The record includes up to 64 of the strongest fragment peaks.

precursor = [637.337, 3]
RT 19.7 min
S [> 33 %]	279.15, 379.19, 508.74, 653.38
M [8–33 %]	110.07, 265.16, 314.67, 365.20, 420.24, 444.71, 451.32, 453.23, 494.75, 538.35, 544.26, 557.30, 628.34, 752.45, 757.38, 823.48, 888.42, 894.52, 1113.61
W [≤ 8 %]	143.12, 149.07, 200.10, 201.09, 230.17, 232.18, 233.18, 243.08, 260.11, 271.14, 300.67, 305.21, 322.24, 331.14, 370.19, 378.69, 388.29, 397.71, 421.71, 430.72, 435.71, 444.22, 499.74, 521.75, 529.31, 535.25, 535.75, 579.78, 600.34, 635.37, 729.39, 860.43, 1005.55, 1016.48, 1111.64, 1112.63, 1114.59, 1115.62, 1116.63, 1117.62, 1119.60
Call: [TMTpro]-DHAEMQAAVDSK[TMTpro], probability 99%
Elemental formula: C68[13C]14H134N18[15N]4O27S; Bond coverage: 11 of 11; Taxon: Homo sapiens
Peak labels:
ion	m/z
y1	451.32
y2	538.35
y3	653.38
y4	752.45
y5	823.48
y6	894.52
b1	420.24
b2	557.30
b2(2+)	279.15
b3	628.34
b3(2+)	314.67
b4	757.38
b4(2+)	379.19
b5	888.42
b5(2+)	444.71
b6	1016.48
b6(2+)	508.74
b7(2+)	544.26
b8(2+)	579.78
y3-H2O	635.37
y7-NH3	1005.55
b4-H2O(2+)	370.19
b5-H2O(2+)	435.71
b6-H2O(2+)	499.74
b7-H2O(2+)	535.25
b7-NH3(2+)	535.75
a2	529.31
a3	600.34
a4	729.39
a5	860.43
internal QA	200.10
internal AE	201.09
internal MQ	260.11
internal QAA	271.14
internal MQA	331.14
immonium H	110.07
intact tag	305.21

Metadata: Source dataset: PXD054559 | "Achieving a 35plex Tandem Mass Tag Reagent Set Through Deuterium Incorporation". Sample organism: Homo sapiens. The sample: material: cells. Cleaved with trypsin. Method used for fragmentation: HCD.